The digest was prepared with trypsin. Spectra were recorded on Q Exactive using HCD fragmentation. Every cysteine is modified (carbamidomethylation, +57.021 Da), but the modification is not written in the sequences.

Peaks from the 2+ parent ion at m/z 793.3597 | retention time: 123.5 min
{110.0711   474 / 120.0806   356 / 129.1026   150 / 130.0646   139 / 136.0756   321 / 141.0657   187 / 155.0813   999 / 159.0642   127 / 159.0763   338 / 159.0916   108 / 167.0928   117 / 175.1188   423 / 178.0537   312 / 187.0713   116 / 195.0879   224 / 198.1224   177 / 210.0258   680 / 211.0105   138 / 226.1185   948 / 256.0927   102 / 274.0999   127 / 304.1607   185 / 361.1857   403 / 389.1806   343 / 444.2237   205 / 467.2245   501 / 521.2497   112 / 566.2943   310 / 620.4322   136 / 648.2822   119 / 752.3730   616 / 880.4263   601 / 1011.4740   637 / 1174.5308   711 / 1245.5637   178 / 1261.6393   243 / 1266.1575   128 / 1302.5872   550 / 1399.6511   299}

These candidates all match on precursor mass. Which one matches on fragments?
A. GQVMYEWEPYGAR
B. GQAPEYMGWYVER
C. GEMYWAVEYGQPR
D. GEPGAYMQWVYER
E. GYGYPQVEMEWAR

D, namely GEPGAYMQWVYER. Ion types: b and y; matched: 1 for A, 4 for B, 3 for C, 12 for D and 1 for E.

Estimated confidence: 0.99
Fragment annotation:
ion	m/z
y1	175.1188
y2	304.1607
y3	467.2245
y4	566.2943
y5	752.3730
y6	880.4263
y7	1011.4740
y8	1174.5308
y9	1245.5637
y10	1302.5872
y11	1399.6511
b2	187.0713
a2	159.0763
internal PG	155.0813
internal PGA	226.1185
internal PGAY	389.1806
internal PGAYMQ	648.2822
imm. Y	136.0756
imm. W	159.0916